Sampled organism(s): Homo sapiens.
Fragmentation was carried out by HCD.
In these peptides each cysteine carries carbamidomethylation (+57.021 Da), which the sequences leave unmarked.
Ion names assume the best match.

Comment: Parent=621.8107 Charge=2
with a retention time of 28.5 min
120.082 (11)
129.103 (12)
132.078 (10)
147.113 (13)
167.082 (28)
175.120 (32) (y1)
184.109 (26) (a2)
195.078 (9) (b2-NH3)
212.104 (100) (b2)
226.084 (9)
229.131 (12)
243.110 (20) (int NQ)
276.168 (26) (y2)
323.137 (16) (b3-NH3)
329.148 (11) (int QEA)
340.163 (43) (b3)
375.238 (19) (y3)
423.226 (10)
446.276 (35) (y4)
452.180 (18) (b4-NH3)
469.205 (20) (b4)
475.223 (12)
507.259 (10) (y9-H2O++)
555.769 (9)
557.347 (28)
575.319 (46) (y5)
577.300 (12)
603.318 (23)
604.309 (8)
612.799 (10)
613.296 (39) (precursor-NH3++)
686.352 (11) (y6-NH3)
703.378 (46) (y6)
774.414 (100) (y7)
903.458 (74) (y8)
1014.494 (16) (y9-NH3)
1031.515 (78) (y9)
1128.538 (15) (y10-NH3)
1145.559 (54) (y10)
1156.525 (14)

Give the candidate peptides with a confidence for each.
PNQEAQEAVTR
Confidence in the match: 99%
Other possibilities: none close

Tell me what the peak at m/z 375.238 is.
That peak, m/z 375.238, is y3: the last 3 residues (VTR), charge 1+.

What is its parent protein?
Plectin (PLEC, Q15149), residues 998 to 1008.

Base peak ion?
The ion y7 gives the peak at m/z 774.414; it corresponds to the last 7 residues (AQEAVTR), charge 1+.

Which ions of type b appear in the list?
b2, b3 and b4.